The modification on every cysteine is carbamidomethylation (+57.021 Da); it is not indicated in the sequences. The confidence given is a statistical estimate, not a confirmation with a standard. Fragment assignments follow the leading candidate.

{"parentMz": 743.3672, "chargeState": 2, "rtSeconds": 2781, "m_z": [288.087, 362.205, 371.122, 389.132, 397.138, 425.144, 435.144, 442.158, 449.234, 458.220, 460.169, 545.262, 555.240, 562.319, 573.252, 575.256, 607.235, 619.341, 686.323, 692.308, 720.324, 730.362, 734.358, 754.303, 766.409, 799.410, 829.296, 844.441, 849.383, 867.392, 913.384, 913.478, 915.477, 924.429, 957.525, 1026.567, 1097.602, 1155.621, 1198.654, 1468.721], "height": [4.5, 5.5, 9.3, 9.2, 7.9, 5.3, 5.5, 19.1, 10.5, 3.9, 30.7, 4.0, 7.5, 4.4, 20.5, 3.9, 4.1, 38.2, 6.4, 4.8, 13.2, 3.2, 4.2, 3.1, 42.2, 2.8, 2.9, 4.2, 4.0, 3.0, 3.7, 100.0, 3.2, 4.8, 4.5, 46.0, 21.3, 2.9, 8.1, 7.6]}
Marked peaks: 362.205 [y4] | 449.234 [y5 +S] | 562.319 [y6 +L] | 619.341 [y7 +G] | 766.409 [y8 +F] | 913.478 [y9 +F] | 1026.567 [y10 +I] | 1097.602 [y11 +A] | 1198.654 [y12 +T] | 288.087 [b3 +DGD] | 389.132 [b4 +T] | 460.169 [b5 +A] | 573.252 [b6 +I] | 720.324 [b7 +F] | 867.392 [b8 +F] | 371.122 [b4-H2O] | 442.158 [b5-H2O] | 555.240 [b6-H2O] | 849.383 [b8-H2O] | 545.262 [a6] | 734.358 [precursor-H2O 2+]
Possible identities:
* DGDTAIFFGLSGTGK (prob. 99%)
Molecular formula: C66H100N16O23 | Calculated monoisotopic mass: 1484.7147 Da | Error: +3.4 ppm | Bond coverage: 9 of 14 | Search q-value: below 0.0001 | Stretches of unproven order: D1-D3, G12-K15

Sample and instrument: Sample: Flavobacterium johnsoniae. Proteins were subjected to digestion with trypsin. Instrument = timsTOF Pro.